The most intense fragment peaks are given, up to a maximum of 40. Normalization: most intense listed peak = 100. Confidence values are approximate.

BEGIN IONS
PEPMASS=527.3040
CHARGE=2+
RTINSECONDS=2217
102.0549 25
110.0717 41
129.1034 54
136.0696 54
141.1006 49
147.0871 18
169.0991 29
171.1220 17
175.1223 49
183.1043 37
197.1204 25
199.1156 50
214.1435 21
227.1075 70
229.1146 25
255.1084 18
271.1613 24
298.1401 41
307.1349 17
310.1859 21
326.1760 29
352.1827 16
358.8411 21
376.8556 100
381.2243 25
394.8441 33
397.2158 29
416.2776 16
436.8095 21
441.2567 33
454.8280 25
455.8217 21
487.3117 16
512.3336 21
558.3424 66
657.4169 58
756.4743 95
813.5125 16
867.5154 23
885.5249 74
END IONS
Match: APEVVAAQLR (confidence 0.99)
PTMs: none
Molecular formula: C46H80N14O14
Monoisotopic mass: 1052.5978 Da
Error: -4.2 ppm
Intensity explained: 43%
Backbone bonds with an ion: 6 of 9
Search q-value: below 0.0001
Species: Corynebacterium glutamicum
Marked peaks:
- immonium E, 102.0549
- a2, 141.1006
- b2, 169.0991
- y1, 175.1223
- y5-NH3++, 271.1613
- b3, 298.1401
- int. PEV, 326.1760
- b4, 397.2158
- y4, 487.3117
- y5, 558.3424
- y6, 657.4169
- y7, 756.4743
- y8-H2O, 867.5154
- y8, 885.5249

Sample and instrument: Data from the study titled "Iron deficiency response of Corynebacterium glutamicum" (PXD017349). The sample analysed here came from Corynebacterium glutamicum ATCC 13032. Conditions of this sample: strain: ATCC 13032; genotype: wild type; material: cells; medium: glucose minimal medium; time: late exponential phase; treatment: regular iron; dose: 36 µM iron. Peptides were generated by digestion with trypsin. Instrument for these spectra: TripleTOF 6600.